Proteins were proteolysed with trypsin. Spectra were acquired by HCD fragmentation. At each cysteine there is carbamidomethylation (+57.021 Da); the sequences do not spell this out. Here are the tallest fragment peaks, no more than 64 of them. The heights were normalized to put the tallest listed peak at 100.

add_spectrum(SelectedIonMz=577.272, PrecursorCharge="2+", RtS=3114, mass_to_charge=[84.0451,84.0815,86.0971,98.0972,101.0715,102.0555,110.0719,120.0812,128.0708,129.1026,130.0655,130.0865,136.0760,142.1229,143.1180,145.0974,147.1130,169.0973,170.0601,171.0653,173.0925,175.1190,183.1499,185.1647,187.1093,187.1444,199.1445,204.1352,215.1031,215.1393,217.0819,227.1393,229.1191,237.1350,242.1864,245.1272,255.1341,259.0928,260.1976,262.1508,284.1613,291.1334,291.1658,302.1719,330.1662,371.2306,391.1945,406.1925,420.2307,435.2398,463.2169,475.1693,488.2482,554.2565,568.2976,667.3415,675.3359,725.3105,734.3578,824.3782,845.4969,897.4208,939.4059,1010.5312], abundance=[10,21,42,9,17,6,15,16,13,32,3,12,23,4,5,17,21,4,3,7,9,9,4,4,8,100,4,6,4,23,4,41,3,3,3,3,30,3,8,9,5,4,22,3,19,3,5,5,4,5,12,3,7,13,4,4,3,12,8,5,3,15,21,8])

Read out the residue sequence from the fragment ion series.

Precursor m/z 577.272 at 2+ works out to 1152.529 Da neutral mass.

From the C-terminus, the y series, with water plus one proton (19.018) as its origin:
y1 147.1130: +128.0952 = K
y2 204.1352: +57.0222 = G
y3 291.1658: +87.0306 = S
y4 406.1925: +115.0267 = perhaps D
y5 463.2169: +57.0244 = G
y7 725.3105: +262.0936 = a mass that would fit D + F, or M + M
y8 824.3782: +99.0677 = V
y9 939.4059: +115.0277 = D
From the end of the y ladder to the whole peptide (MH+): 214.13 = a mass that would fit L/I + T

b ladder, read from the N-terminal end, beginning with a proton (1.007):
b2 215.1393: +214.1320 = a mass that would fit L/I + T
b3 330.1662: +115.0269 = D

Sequence with mass gaps: <gap 214.1320>DV<gap 262.0936>G<gap 115.0267>SGK.

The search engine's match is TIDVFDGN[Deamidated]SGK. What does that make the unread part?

TI weighs 214.132, for the gap of 214.1320.
FD weighs 262.095, for the gap of 262.0936.
N[Deamidated] weighs 115.027, for the gap of 115.0267.
Total: 1152.530 Da calculated, 1152.529 Da from the precursor.

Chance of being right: 0.99
Peak assignments:
84.0815 K-NH3 immonium
86.0971 L/I immonium
120.0812 F immonium
129.1026 y1-H2O+
130.0865 y1-NH3+
147.1130 y1+
187.1093 y2-NH3+
187.1444 a2+
204.1352 y2+
215.1031 DV internal
215.1393 b2+
229.1191 ID internal
291.1658 y3+
302.1719 a3+
330.1662 b3+
406.1925 y4+
463.2169 y5+
725.3105 y7+
824.3782 y8+
939.4059 y9+